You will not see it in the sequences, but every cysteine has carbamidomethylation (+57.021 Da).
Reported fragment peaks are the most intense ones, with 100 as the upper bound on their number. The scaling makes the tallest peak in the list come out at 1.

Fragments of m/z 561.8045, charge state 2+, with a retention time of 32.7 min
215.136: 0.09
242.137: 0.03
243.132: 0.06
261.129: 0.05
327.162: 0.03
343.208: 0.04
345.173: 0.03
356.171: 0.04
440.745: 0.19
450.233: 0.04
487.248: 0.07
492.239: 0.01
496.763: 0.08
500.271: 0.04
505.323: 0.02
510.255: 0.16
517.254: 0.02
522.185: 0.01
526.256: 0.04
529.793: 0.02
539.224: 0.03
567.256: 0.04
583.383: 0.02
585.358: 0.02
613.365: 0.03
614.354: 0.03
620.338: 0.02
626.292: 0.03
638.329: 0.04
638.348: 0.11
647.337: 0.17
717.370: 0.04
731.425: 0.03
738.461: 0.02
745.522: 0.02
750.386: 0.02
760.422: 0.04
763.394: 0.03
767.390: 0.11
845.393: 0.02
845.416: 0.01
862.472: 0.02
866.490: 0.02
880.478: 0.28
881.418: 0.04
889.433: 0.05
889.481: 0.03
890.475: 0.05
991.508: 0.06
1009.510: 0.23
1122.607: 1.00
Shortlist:
* IELEKFESK - very strong, 99%
Modifications: none
Molecular formula: C51H83N11O17
Theoretical neutral mass: 1121.5968 Da
Error: -2.1 ppm
Backbone bonds with an ion: 7 of 8
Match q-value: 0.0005
Protein: MutS domain V (SAMN05444388_12131, A0A1M5VZC1)
Protein positions: 278-286
Precursor neutral mass: 1121.594 Da
Order not shown by the fragments: S8-K9
Fragment ions: 510.255 (y4) | 638.348 (y5 +K) | 767.390 (y6 +E) | 880.478 (y7 +L) | 440.745 (y7²⁺) | 1009.510 (y8 +E) | 243.132 (b2 +IE) | 613.365 (b5 +LEK) | 760.422 (b6 +F) | 889.481 (b7 +E) | 345.173 (y3-H2O) | 492.239 (y4-H2O) | 620.338 (y5-H2O) | 862.472 (y7-H2O) | 991.508 (y8-H2O) | 215.136 (a2) | 585.358 (a5) | 1122.607 (parent) | 500.271 (ELEK internal)

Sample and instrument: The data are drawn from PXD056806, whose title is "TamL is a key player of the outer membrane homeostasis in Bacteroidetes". Taxonomy: Flavobacterium johnsoniae. Outer membrane or OMV proteins digested by FASP with trypsin; nanoLC (C18 Aurora 25 cm, 60 min gradient) on timsTOF Pro with DDA-PASEF. Sample details: medium: CYE medium. Cleavage enzyme: trypsin. The data come from timsTOF Pro.